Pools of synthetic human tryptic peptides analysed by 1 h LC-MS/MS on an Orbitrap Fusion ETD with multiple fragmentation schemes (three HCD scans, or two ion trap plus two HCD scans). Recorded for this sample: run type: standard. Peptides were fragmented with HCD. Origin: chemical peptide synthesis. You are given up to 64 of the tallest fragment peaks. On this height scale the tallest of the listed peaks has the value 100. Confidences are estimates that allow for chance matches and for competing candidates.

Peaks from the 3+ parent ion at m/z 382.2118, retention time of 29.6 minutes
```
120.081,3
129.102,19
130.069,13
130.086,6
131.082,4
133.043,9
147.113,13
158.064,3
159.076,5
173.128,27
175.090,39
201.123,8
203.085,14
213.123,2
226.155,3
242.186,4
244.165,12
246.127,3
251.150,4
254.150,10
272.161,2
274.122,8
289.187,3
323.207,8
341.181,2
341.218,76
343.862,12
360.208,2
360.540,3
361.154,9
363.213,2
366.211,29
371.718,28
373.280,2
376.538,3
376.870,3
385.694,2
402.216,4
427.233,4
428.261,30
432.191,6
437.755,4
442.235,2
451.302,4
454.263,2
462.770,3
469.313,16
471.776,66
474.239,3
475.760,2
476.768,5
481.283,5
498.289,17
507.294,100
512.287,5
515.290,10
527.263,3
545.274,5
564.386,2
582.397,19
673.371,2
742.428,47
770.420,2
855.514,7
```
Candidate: MASLC(cam)LKPPK (firm, 99%)
Calculated mass: 1143.6144 Da
Precursor error: -0.7 ppm
Intensity explained: 82%
Bonds covered: 9 of 9
Order not shown by the fragments: none
What each peak is: 129.10 y1-H2O, 130.09 y1-NH3, 131.08 internal AS-CO, 133.04 Imm-C(cam), 147.11 y1, 159.08 internal AS, 173.13 internal SL-CO, 175.09 a2, 201.12 internal SL, 203.09 b2, 226.16 y2-H2O, 242.19 internal LK, 244.17 y2, 246.13 internal LC(cam)-CO, 254.15 internal ASL-H2O, 272.16 internal ASL, 274.12 internal LC(cam), 323.21 y3-H2O, 341.22 y3, 361.15 internal SLC(cam), 371.72 y6 2+, 376.54 precursor-NH3 3+, 376.87 precursor-NH3 3+ isotope, 402.22 internal C(cam)LK, 428.26 y7 2+, 432.19 internal ASLC(cam), 451.30 y4-H2O, 462.77 y8-H2O 2+, 469.31 y4, 471.78 y8 2+, 474.24 internal SLC(cam)L, 498.29 y9-H2O 2+, 507.29 y9 2+, 582.40 y5, 742.43 y6, 855.51 y7